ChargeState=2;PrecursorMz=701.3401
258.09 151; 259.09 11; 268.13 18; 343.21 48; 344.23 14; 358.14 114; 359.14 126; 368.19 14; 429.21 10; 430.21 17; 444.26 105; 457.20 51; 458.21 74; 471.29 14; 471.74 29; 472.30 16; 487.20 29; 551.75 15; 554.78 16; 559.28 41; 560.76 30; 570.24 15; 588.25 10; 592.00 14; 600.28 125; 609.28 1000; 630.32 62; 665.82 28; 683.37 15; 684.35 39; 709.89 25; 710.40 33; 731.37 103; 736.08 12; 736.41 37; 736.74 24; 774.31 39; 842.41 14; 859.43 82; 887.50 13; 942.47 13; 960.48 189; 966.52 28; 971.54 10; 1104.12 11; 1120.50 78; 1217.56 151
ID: ALPC[Carbamidomethyl]TQTADTPAR
Estimated probability: 99%
PTMs: carbamidomethylation on C4
Elemental formula: C57H96N18O21S
Error: -4.4 ppm
Protein: 2-oxoglutarate-dependent ethylene/succinate-forming enzyme (MXAN_1466, Q1DCA0)
Position in protein: 287-299
Order taken from the database: P11-R13
Peaks accounted for:
258.09 151 internal PC[Carbamidomethyl]; 259.09 11 unknown; 268.13 18 unknown; 343.21 48 y3; 344.23 14 unknown; 358.14 114 unknown; 359.14 126 internal PC[Carbamidomethyl]T; 368.19 14 unknown; 429.21 10 unknown; 430.21 17 y8^2; 444.26 105 y4; 457.20 51 unknown; 458.21 74 unknown; 471.29 14 unknown; 471.74 29 y9-H2O^2; 472.30 16 unknown; 487.20 29 internal PC[Carbamidomethyl]TQ; 551.75 15 y10-H2O^2; 554.78 16 unknown; 559.28 41 y5; 560.76 30 y10^2; 570.24 15 unknown; 588.25 10 unknown; 592.00 14 unknown; 600.28 125 y11-H2O^2; 609.28 1000 y11^2; 630.32 62 y6; 665.82 28 y12^2; 683.37 15 unknown; 684.35 39 unknown; 709.89 25 unknown; 710.40 33 unknown; 731.37 103 y7; 736.08 12 unknown; 736.41 37 unknown; 736.74 24 unknown; 774.31 39 unknown; 842.41 14 unknown; 859.43 82 y8; 887.50 13 unknown; 942.47 13 y9-H2O; 960.48 189 y9; 966.52 28 unknown; 971.54 10 unknown; 1104.12 11 unknown; 1120.50 78 y10; 1217.56 151 y11

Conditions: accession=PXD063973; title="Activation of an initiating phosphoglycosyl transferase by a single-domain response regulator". The biological material was derived from Myxococcus xanthus DK 1622. Sample details: strain: DK1622 background; material: cells. Proteolysis was carried out with trypsin. These are HCD spectra acquired on Orbitrap Exploris 480.